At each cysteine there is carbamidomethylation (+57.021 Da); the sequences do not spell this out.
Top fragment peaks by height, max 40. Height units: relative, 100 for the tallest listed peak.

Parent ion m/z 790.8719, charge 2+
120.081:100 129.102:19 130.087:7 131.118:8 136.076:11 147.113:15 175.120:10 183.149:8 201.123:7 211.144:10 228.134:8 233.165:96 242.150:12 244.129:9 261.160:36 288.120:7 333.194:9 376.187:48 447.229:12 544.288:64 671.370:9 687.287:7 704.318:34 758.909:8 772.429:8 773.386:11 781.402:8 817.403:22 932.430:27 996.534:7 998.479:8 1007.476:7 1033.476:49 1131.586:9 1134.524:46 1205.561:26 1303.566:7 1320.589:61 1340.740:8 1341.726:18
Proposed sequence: FLDATTDICPNWK
Confidence: very high
Modified residues: only the fixed ones
Molecular formula: C71H105N17O22S
Theoretical neutral mass: 1579.7341 Da
Share of listed intensity explained: 74%
Measured neutral mass: 1579.729 Da
Order taken from the database: F1-L2, P10-N11
Explained peaks:
147.113 → y1
333.194 → y2
544.288 → y4
704.318 → y5
817.403 → y6
932.430 → y7
1033.476 → y8
1205.561 → y10
1320.589 → y11
261.160 → b2
376.187 → b3
447.229 → b4
129.102 → y1-18
130.087 → y1-17
687.287 → y5-17
1303.566 → y11-17
233.165 → a2
288.120 → internal DAT
120.081 → imm F

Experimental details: Cleavage enzyme: trypsin. MS/MS on Orbitrap Exploris 480, fragmentation by HCD.